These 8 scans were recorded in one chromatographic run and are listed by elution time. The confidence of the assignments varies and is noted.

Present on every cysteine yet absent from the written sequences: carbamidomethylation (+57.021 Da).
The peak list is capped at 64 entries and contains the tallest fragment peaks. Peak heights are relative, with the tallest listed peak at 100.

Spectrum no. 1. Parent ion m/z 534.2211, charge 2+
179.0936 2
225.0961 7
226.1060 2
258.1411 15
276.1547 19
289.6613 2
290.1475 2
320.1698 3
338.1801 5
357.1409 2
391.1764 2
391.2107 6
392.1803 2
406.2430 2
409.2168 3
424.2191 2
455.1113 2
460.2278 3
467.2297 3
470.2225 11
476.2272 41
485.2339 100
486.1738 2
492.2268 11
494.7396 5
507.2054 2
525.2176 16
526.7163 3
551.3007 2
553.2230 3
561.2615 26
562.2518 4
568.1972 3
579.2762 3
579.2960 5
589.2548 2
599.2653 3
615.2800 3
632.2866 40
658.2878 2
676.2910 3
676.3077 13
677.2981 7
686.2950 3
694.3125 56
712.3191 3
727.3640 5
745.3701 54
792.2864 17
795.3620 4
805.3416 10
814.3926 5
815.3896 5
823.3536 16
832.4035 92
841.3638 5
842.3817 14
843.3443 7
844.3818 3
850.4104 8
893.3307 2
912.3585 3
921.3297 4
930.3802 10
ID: HSLAS(ph)TDEK
Reliability: 0.98
Alternative assignments: none
Modifications: phosphorylation on S5
Error: -5.2 ppm
Protein: Prolow-density lipoprotein receptor-related protein 1 (LRP1, Q07954)
Precursor neutral mass: 1066.428 Da
Order not shown by the fragments: none
Peak identities: 225.0961 is b2, 258.1411 is y2-H2O, 276.1547 is y2, 290.1475 is b6-H3PO4++, 320.1698 is b3-H2O, 338.1801 is b3, 391.1764 is y3, 391.2107 is b4-H2O, 409.2168 is b4, 455.1113 is int AS(ph)TD, 485.2339 is precursor-H3PO4++, 492.2268 is y4, 525.2176 is precursor-H2O++, 632.2866 is y6-H3PO4, 694.3125 is b7-H3PO4, 745.3701 is y7-H3PO4, 792.2864 is b7, 823.3536 is b8-H3PO4, 832.4035 is y8-H3PO4, 843.3443 is y7, 893.3307 is a8, 912.3585 is y8-H2O, 921.3297 is b8, 930.3802 is y8

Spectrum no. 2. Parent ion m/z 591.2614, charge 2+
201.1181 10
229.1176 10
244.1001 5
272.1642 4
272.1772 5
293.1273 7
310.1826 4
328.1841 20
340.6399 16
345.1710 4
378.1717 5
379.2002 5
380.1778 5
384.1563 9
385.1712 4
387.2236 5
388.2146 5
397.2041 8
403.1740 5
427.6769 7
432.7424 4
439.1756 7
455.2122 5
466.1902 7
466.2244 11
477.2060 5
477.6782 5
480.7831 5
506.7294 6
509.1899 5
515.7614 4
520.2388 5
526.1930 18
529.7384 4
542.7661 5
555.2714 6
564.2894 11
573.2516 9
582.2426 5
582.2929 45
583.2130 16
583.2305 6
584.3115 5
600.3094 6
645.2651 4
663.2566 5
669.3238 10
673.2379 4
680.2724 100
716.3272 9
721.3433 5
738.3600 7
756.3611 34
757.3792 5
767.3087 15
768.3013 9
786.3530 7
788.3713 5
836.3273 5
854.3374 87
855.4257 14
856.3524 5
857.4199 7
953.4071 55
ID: EVVSSPGSS(ph)PR
Reliability: 0.90
Alternative assignments: EVVSSPGS(ph)SPR (confidence 0.10)
Too few site-determining ions to place the modification firmly.
Modifications: phosphorylation on S9
Error: -3.6 ppm
Protein: Striated muscle preferentially expressed protein kinase (SPEG, Q15772)
Precursor neutral mass: 1180.508 Da
Order not shown by the fragments: E1-V2, S9-R11
Peak identities, taking the likeliest candidate: 229.1176 is b2, 328.1841 is b3, 340.6399 is y6++, 384.1563 is y7++, 397.2041 is b4-H2O, 427.6769 is y8++, 439.1756 is y3, 477.2060 is y9++, 526.1930 is y4, 582.2929 is y6-H3PO4, 583.2305 is y5, 663.2566 is y6-NH3, 669.3238 is y7-H3PO4, 680.2724 is y6, 756.3611 is y8-H3PO4, 767.3087 is y7, 836.3273 is y8-H2O, 854.3374 is y8, 855.4257 is y9-H3PO4, 953.4071 is y9

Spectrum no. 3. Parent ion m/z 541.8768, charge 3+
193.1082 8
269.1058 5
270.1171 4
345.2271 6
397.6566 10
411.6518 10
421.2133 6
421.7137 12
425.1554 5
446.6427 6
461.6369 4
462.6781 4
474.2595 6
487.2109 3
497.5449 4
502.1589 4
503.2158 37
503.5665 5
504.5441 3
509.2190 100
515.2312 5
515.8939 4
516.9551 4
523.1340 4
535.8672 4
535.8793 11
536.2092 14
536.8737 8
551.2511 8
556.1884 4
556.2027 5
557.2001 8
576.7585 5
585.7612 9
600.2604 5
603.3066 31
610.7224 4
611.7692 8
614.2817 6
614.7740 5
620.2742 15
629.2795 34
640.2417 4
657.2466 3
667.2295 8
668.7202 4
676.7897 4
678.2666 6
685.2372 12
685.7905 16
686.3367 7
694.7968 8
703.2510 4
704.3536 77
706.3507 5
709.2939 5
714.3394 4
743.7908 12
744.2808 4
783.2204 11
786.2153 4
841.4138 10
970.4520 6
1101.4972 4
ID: HMSS(ph)MEHTEEGLR
Reliability: 0.80
Alternative assignments: HMS(ph)SMEHTEEGLR (confidence 0.20)
Too few site-determining ions to place the modification firmly.
Protein: BCAS3 microtubule associated cell migration factor (BCAS3, Q9H6U6)
Precursor neutral mass: 1622.609 Da
Peak identities, taking the likeliest candidate: 269.1058 is b2, 345.2271 is y3, 411.6518 is b7-H3PO4++, 421.2133 is y7++, 425.1554 is b4-H3PO4, 474.2595 is y4, 502.1589 is b8-H2O++, 509.2190 is precursor-H3PO4+++, 523.1340 is b4, 535.8793 is precursor-H2O+++, 536.2092 is precursor-NH3+++, 551.2511 is y9++, 556.2027 is b5-H3PO4, 585.7612 is y10-H3PO4++, 603.3066 is y5, 629.2795 is y11-H3PO4++, 668.7202 is b11++, 678.2666 is y11++, 685.2372 is b6-H3PO4, 686.3367 is y6-H2O, 694.7968 is y12-H3PO4++, 704.3536 is y6, 743.7908 is y12++, 783.2204 is b6, 841.4138 is y7, 970.4520 is y8, 1101.4972 is y9

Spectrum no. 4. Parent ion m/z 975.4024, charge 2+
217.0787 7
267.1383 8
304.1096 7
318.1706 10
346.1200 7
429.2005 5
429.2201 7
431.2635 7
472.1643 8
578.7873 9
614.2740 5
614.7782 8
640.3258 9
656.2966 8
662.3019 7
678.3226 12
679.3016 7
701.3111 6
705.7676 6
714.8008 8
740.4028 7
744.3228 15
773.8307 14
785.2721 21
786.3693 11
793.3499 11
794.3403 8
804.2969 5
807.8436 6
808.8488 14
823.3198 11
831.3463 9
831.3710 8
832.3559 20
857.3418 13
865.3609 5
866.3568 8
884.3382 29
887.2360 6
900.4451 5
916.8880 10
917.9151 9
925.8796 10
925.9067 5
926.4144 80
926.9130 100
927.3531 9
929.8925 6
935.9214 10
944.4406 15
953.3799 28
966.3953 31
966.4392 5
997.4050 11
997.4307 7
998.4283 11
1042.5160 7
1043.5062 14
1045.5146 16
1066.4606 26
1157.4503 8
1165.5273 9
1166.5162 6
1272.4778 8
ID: SKSGS(ph)EEVLCDSCIGNK
Reliability: 0.40
Alternative assignments: SKS(ph)GSEEVLCDSCIGNK (confidence 0.30); S(ph)KSGSEEVLCDSCIGNK (confidence 0.20)
Too few site-determining ions to place the modification firmly.
Protein: Tripartite motif-containing protein 29 (TRIM29, Q14134)
Precursor neutral mass: 1948.790 Da
Peak identities, taking the likeliest candidate: 431.2635 is y4, 678.3226 is y6, 785.2721 is b7, 786.3693 is b8-H3PO4, 793.3499 is y7, 884.3382 is b8, 926.4144 is precursor-H3PO4++, 926.9130 is precursor-H3PO4++ 13C, 953.3799 is y8, 966.3953 is precursor-H2O++, 997.4307 is b9, 1066.4606 is y9, 1157.4503 is b10, 1165.5273 is y10, 1272.4778 is b11

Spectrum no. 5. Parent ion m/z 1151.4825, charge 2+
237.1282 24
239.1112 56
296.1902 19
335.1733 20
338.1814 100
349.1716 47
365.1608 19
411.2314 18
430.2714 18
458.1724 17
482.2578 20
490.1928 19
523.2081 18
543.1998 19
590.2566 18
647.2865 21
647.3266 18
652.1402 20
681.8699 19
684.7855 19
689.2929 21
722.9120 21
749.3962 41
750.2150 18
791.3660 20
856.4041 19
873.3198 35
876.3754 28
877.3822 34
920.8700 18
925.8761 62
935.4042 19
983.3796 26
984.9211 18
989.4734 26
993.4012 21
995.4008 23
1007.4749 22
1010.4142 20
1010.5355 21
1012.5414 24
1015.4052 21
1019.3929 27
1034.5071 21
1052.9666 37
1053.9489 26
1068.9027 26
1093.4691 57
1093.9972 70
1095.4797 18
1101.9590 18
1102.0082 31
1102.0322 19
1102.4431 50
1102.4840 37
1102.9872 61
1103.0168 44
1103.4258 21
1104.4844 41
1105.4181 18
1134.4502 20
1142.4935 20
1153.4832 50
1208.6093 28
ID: VHTPSGAVEECYVS(ph)ELDSDK
Reliability: 0.85
Alternative assignments: none
Modifications: phosphorylation on S14
Error: -0.2 ppm
Protein: Filamin-C (FLNC, Q14315)
Precursor neutral mass: 2300.950 Da
Order not shown by the fragments: H2-T3, P4-V8, C11-V13, S14-D17, S18-K20
Peak identities: 338.1814 is b3, 349.1716 is y3, 689.2929 is y6-NH3, 749.3962 is b8, 873.3198 is y7, 989.4734 is b10-H2O, 1007.4749 is b10, 1052.9666 is y19-H3PO4++, 1101.9590 is y19++, 1102.4840 is precursor-H3PO4++, 1102.9872 is precursor-H3PO4++ 13C, 1142.4935 is precursor-H2O++

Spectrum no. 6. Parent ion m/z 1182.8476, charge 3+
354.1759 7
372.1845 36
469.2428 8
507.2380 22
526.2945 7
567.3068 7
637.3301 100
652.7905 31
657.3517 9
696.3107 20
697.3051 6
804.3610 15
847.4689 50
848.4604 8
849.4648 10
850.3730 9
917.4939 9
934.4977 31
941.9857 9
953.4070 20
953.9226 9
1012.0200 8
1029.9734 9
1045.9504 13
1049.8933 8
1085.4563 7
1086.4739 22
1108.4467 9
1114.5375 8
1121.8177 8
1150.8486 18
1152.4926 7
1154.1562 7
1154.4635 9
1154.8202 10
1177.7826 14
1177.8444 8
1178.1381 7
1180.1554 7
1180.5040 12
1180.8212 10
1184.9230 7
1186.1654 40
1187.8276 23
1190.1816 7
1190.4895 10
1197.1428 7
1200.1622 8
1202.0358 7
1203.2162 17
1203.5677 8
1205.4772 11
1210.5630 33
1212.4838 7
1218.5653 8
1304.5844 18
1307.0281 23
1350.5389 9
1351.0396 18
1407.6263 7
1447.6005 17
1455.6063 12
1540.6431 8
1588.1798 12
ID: ATAQPPAPLSPDSGSPS(ph)PDSGSASPVEEEDVGSSEK
Reliability: 0.40
Alternative assignments: ATAQPPAPLSPDSGS(ph)PSPDSGSASPVEEEDVGSSEK (confidence 0.35); ATAQPPAPLSPDS(ph)GSPSPDSGSASPVEEEDVGSSEK (confidence 0.05)
Too few site-determining ions to place the modification firmly.
Protein: Tripartite motif-containing protein 16 (TRIM16, O95361)
Precursor neutral mass: 3545.521 Da
Peak identities, taking the likeliest candidate: 354.1759 is b4-H2O, 372.1845 is b4, 469.2428 is b5, 507.2380 is y5, 637.3301 is b7, 652.7905 is y12++, 696.3107 is y13++, 847.4689 is b9, 850.3730 is y8, 934.4977 is b10, 953.4070 is y19++, 1085.4563 is y21++, 1108.4467 is y10, 1190.4895 is y11-NH3, 1304.5844 is y12, 1307.0281 is y26++, 1350.5389 is y27++, 1351.0396 is y27++ 13C, 1455.6063 is y29++, 1588.1798 is y32++

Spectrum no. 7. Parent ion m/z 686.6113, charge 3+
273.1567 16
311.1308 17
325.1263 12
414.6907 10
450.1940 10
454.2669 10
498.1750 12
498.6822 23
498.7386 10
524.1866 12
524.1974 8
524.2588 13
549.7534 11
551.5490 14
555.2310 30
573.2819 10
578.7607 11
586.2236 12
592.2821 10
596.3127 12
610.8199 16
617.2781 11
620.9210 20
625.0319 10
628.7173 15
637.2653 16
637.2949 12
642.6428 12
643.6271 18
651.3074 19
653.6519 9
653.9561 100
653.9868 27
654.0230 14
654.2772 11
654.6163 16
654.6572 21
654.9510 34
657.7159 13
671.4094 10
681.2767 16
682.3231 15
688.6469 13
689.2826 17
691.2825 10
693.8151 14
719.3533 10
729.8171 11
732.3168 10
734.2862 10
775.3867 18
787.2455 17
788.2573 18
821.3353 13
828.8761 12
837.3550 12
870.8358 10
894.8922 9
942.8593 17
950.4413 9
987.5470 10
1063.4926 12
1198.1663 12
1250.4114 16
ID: (pyro)-QSGMHLTLPDAHDADS(ph)GSR
Reliability: 0.50
Alternative assignments: (pyro)-QSGMHLTLPDAHDADSGS(ph)R (confidence 0.20)
Too few site-determining ions to place the modification firmly.
Precursor neutral mass: 2056.812 Da
Peak identities, taking the likeliest candidate: 498.1750 is y9++, 524.1974 is b5, 555.2310 is y11-H3PO4++, 637.2653 is b6, 653.9561 is precursor-H3PO4+++, 689.2826 is y7-H3PO4, 693.8151 is b13++, 821.3353 is b16-H3PO4++, 1063.4926 is b10

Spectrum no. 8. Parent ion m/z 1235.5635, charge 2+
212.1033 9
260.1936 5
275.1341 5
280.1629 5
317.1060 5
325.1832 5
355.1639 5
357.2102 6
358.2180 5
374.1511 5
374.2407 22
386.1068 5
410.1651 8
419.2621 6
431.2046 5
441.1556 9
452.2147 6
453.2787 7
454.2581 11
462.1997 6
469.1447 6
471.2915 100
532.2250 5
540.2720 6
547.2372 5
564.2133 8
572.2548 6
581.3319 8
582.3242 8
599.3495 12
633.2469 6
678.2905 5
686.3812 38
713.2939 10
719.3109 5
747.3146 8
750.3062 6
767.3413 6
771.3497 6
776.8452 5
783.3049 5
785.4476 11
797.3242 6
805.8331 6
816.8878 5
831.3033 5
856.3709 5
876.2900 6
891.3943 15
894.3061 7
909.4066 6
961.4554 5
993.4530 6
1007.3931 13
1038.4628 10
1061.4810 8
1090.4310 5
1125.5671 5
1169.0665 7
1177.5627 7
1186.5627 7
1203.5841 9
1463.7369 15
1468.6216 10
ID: KYS(ph)SCSTIFLDDSTVSQPNLK
Reliability: 0.35
Alternative assignments: KYSS(ph)CSTIFLDDSTVSQPNLK (confidence 0.25); KYSSCST(ph)IFLDDSTVSQPNLK (confidence 0.15); KYSSCS(ph)TIFLDDSTVSQPNLK (confidence 0.05)
Too few site-determining ions to place the modification firmly.
Protein: Cyclin-Y (CCNY, Q8ND76)
Precursor neutral mass: 2469.112 Da
Peak identities, taking the likeliest candidate: 212.1033 is int PN, 260.1936 is y2, 357.2102 is y3-NH3, 374.2407 is y3, 441.1556 is b3-H2O, 453.2787 is y4-H2O, 462.1997 is int CSTI, 471.2915 is y4, 582.3242 is y5-NH3, 599.3495 is y5, 686.3812 is y6, 785.4476 is y7, 876.2900 is b7-H2O, 894.3061 is b7, 909.4066 is b8-H3PO4, 1007.3931 is b8, 1186.5627 is precursor-H3PO4++, 1203.5841 is y11, 1463.7369 is y13

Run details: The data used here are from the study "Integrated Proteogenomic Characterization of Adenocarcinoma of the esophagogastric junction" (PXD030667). This sample is of Homo sapiens origin. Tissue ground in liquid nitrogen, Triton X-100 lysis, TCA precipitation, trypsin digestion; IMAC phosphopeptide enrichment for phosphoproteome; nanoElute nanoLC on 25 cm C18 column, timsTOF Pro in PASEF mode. Proteins were digested with trypsin.